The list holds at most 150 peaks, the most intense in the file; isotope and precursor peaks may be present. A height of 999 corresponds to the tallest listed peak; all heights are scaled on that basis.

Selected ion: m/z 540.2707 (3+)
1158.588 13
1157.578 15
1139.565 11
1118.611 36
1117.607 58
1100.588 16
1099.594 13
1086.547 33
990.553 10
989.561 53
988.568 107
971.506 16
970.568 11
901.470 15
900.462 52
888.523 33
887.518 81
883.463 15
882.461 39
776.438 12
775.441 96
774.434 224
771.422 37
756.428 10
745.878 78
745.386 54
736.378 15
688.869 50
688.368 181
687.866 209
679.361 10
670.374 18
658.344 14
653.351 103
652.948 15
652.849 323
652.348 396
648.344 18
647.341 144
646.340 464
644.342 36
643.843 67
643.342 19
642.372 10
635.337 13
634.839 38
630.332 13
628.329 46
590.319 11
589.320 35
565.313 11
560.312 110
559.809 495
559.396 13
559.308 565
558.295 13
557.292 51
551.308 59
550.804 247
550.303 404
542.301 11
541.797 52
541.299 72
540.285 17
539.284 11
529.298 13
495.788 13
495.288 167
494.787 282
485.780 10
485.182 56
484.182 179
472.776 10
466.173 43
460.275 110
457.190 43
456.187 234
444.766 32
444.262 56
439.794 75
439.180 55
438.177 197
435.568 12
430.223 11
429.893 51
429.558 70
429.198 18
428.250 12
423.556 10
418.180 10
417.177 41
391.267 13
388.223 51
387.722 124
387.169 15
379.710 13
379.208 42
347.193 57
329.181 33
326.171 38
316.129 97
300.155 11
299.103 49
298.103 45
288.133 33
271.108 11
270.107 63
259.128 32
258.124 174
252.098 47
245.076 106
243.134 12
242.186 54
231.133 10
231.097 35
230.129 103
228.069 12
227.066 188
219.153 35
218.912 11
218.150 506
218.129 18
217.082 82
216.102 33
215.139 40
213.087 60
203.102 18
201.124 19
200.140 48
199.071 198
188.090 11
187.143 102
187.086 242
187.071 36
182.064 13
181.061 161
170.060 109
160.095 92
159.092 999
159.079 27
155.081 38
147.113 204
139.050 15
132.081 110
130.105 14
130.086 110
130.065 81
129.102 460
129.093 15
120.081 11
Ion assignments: nothing assigned
Candidate peptides: no reliable match
Precursor neutral mass: 1617.790 Da

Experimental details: Sample conditions: organism: Synechococcus; treatment: cyanophage infection. Protease used: trypsin. The peptide ions were fragmented by HCD; the mass spectrometer was Q Exactive.